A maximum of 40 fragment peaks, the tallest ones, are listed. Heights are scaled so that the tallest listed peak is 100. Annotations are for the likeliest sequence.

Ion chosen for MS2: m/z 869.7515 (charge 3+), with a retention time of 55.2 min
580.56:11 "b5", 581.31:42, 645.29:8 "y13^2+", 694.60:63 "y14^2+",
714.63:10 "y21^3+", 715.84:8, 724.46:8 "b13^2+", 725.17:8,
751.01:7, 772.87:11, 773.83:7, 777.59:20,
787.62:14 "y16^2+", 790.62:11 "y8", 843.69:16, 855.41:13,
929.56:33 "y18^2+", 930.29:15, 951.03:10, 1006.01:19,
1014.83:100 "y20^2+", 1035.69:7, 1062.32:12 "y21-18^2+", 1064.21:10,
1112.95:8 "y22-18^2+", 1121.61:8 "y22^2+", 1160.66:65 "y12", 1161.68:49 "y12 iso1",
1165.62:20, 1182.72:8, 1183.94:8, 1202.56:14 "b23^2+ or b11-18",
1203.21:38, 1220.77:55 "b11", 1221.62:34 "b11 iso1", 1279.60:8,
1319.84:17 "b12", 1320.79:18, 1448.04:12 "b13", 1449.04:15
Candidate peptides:
* YDSTLGIFDADVKPSGETAISVDGK and a sodium ion in place of a proton (+21.982 Da), position not fixed by the fragments (confidence 40%)

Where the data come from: This one is from Arabidopsis thaliana. Sample details: material: plasma membrane fraction, GFP-trap co-immunoprecipitate. Cleavage enzyme: trypsin. How were the spectra acquired? On LTQ Orbitrap Elite, using CID. Fragments were measured at unit resolution, so match them within 0.5 m/z.